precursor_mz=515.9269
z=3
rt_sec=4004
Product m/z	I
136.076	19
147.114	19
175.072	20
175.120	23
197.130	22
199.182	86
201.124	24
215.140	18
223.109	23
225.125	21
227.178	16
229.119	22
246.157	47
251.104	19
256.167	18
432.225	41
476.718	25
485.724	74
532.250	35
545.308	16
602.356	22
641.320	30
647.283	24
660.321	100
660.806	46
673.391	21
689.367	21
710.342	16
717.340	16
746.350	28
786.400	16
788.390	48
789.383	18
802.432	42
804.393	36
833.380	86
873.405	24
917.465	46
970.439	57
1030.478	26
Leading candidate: LISYVHSVDNENR 99%
Modified residues: none
Chemical formula: C66H104N20O23
Monoisotopic mass: 1544.7583 Da
Precursor mass error: +0.4 ppm
Intensity explained: 36%
Protein: Protein irg-7 (irg-7, A0A131MBU3)
Protein positions: 1390-1402
Labelled peaks:
- y1, 175.12
- y4, 532.25
- y5, 647.28
- y6, 746.35
- y7, 833.38
- y8, 970.44
- y8 2+, 485.72
- b2, 227.18
- y8-H2O 2+, 476.72
- a2, 199.18
- immonium Y, 136.08

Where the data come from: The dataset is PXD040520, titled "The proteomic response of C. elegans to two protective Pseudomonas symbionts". The sample under study is from Caenorhabditis elegans. The enzyme used for digestion was trypsin. Acquired on Orbitrap Fusion Lumos with HCD.